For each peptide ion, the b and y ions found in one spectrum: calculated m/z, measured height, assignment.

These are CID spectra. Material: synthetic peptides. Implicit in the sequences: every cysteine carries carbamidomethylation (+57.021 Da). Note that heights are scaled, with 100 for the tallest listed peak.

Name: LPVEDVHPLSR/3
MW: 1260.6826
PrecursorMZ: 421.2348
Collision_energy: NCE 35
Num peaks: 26
175.119 1 y1
211.144 6 b2
236.648 33 y4 2+
262.151 2 y2
305.177 3 y5 2+
310.213 2 b3
354.711 95 y6 2+
375.235 3 y3
395.708 16 b7 2+
412.225 6 y7 2+
439.255 1 b4
444.235 1 b8 2+
472.288 46 y4
476.746 21 y8 2+
500.777 1 b9 2+
526.280 94 y9 2+
544.293 1 b10 2+
554.282 42 b5
574.807 100 y10 2+
609.347 4 y5
653.350 3 b6
708.415 1 y6
790.409 5 b7
823.442 1 y7
887.462 1 b8
952.485 1 y8

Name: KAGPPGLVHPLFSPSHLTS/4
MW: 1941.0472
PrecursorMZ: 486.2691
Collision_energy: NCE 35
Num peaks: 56
200.139 1 b2
207.098 1 y2
226.137 1 b5 2+
229.124 1 y4 2+
254.648 1 b6 2+
257.161 1 b3
286.505 1 b9 3+
311.190 2 b7 2+
321.166 25 y6 2+
354.214 3 b4
356.550 3 b11 3+
360.724 1 b8 2+
364.682 12 y7 2+
405.573 3 b12 3+
429.253 4 b9 2+
434.584 17 b13 3+
438.217 2 y8 2+
441.235 3 y12 3+
451.266 9 b5
457.241 2 y4
477.780 100 b10 2+
494.759 1 y9 2+
495.945 1 b15 3+
497.937 1 y14 3+
508.288 3 b6
530.288 1 y15 3+
534.322 17 b11 2+
541.632 3 b16 3+
543.285 1 y10 2+
544.273 4 y5
562.638 2 y16 3+
579.326 6 b17 3+
581.646 3 y17 3+
605.325 2 y18 3+
607.856 86 b12 2+
611.814 2 y11 2+
613.009 37 b18 3+
621.372 2 b7
641.325 31 y6
651.372 44 b13 2+
661.349 3 y12 2+
717.891 2 y13 2+
720.440 1 b8
728.357 5 y7
743.414 1 b15 2+
746.401 6 y14 2+
794.928 1 y15 2+
843.454 1 y16 2+
857.499 1 b9
868.486 1 b17 2+
875.426 1 y8
907.483 1 y18 2+
988.510 1 y9
1067.636 1 b11
1085.563 1 y10
1222.621 1 y11

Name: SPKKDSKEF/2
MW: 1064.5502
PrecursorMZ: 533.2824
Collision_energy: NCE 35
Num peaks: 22
166.086 7 y1
185.092 7 b2
295.129 17 y2
313.145 11 y5 2+
313.187 11 b3
322.174 1 b6 2+
377.193 5 y6 2+
386.222 27 b7 2+
423.224 11 y3
441.240 74 y7 2+
441.282 74 b4
450.743 100 b8 2+
489.766 15 y8 2+
510.256 45 y4
556.309 20 b5
625.283 19 y5
643.341 9 b6
753.378 31 y6
771.436 32 b7
881.473 9 y7
900.479 5 b8
978.525 1 y8

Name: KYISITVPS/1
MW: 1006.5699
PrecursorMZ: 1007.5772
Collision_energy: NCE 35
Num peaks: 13
292.166 1 b2
302.171 1 y3
403.219 1 y4
405.250 1 b3
492.282 1 b4
516.303 1 y5
603.335 1 y6
605.366 9 b5
706.413 3 b6
716.419 1 y7
805.482 100 b7
879.482 1 y8
902.535 3 b8

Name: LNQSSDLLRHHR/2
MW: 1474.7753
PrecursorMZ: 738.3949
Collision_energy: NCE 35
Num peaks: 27
228.134 2 b2
312.178 16 y2
356.193 4 b3
416.257 98 y6 2+
443.225 3 b4
449.237 51 y3
473.770 7 y7 2+
514.280 5 b9 2+
517.286 4 y8 2+
530.257 3 b5
560.802 10 y9 2+
605.338 5 y4
624.831 10 y10 2+
645.284 17 b6
651.339 25 b11 2+
681.853 10 y11 2+
718.422 5 y5
758.368 3 b7
831.506 70 y6
871.452 6 b8
946.533 3 y7
1027.553 42 b9
1033.565 2 y8
1120.597 1 y9
1164.612 22 b10
1248.656 1 y10
1301.671 100 b11

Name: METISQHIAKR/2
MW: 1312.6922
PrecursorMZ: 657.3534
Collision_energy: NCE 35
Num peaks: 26
261.090 15 b2
303.214 8 y2
312.701 2 y5 2+
362.138 22 b3
374.251 30 y3
414.189 1 b7 2+
420.246 12 y7 2+
475.222 3 b4
476.788 20 y8 2+
487.335 22 y4
506.250 1 b9 2+
527.312 100 y9 2+
562.254 4 b5
570.298 2 b10 2+
591.833 16 y10 2+
624.394 45 y5
690.313 2 b6
752.453 27 y6
827.372 16 b7
839.485 96 y7
940.456 26 b8
952.569 18 y8
1011.493 12 b9
1053.616 22 y9
1139.588 19 b10
1182.659 3 y10

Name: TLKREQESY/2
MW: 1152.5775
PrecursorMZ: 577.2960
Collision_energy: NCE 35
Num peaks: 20
182.081 25 y1
215.139 21 b2
269.113 30 y2
314.692 3 b5 2+
343.234 2 b3
378.722 10 b6 2+
398.156 12 y3
406.183 2 y6 2+
443.243 39 b7 2+
470.230 100 y7 2+
486.759 98 b8 2+
499.335 25 b4
526.772 42 y8 2+
628.378 27 b5
655.257 3 y5
756.436 41 b6
811.358 30 y6
885.479 38 b7
939.453 67 y7
972.511 9 b8

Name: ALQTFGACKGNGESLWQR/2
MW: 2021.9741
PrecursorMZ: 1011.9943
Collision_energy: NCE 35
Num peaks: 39
303.178 1 y2
313.187 1 b3
414.235 4 b4
489.247 5 b9 2+
489.257 5 y3
561.303 2 b5
602.341 5 y4
603.290 4 b12 2+
618.325 1 b6
689.362 14 b7
689.373 14 y5
703.336 8 y12 2+
711.328 9 b14 2+
731.846 9 y13 2+
767.870 7 b15 2+
805.381 4 y14 2+
818.416 5 y6
849.392 7 b8
855.904 10 y15 2+
875.437 6 y7
919.934 11 y16 2+
924.939 7 b17 2+
976.476 30 y17 2+
977.487 14 b9
989.480 100 y8
1034.509 8 b10
1046.501 16 y9
1148.552 7 b11
1174.596 5 y10
1205.573 3 b12
1334.616 18 b13
1334.627 18 y11
1405.664 6 y12
1462.686 12 y13
1534.732 2 b15
1609.754 5 y14
1710.802 2 y15
1720.811 2 b16
1848.870 3 b17

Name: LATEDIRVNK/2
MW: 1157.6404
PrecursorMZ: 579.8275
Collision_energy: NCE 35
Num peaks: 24
185.128 5 b2
261.156 4 y2
286.176 5 b3
315.208 1 y5 2+
360.224 4 y3
372.722 2 y6 2+
400.219 1 b7 2+
415.219 2 b4
437.243 4 y7 2+
449.753 1 b8 2+
487.767 100 y8 2+
506.775 5 b9 2+
516.325 16 y4
523.285 37 y9 2+
530.246 13 b5
629.409 36 y5
643.330 1 b6
744.436 26 y6
799.431 10 b7
873.479 16 y7
898.499 11 b8
974.527 26 y8
1012.542 15 b9
1045.564 3 y9

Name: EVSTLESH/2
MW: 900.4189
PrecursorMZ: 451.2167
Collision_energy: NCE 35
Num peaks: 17
156.077 5 y1
229.118 12 b2
243.109 56 y2
243.121 56 y4 2+
293.645 2 y5 2+
316.150 1 b3
337.161 35 y6 2+
372.151 100 y3
386.695 4 y7 2+
417.198 2 b4
485.235 84 y4
530.282 2 b5
586.283 24 y5
659.325 1 b6
673.315 46 y6
746.357 1 b7
772.384 1 y7

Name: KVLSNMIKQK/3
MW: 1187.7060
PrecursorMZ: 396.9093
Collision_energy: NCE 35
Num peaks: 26
138.089 1 y2 2+
147.113 2 y1
171.131 1 b3 2+
202.137 1 y3 2+
228.171 1 b2
258.679 2 y4 2+
271.668 1 b5 2+
275.171 2 y2
324.199 3 y5 2+
337.189 1 b6 2+
341.255 1 b3
381.221 3 y6 2+
403.266 6 y3
424.737 6 y7 2+
428.287 1 b4
481.279 38 y8 2+
516.350 9 y4
530.813 100 y9 2+
542.330 3 b5
647.391 2 y5
673.370 3 b6
761.434 1 y6
786.454 1 b7
848.466 3 y7
914.549 1 b8
961.550 1 y8

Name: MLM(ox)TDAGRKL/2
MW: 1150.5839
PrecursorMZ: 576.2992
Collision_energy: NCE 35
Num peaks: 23
245.132 2 b2
260.197 1 y2
272.682 1 y5 2+
330.195 1 y6 2+
380.719 1 y7 2+
392.167 3 b3
416.298 1 y3
446.704 1 b8 2+
454.237 13 y8 2+
473.319 4 y4
493.215 1 b4
510.752 9 b9 2+
510.779 9 y9 2+
544.357 100 y5
608.242 4 b5
659.383 4 y6
679.279 1 b6
736.300 1 b7
760.431 10 y7
892.402 2 b8
907.467 5 y8
1020.497 1 b9
1020.551 1 y9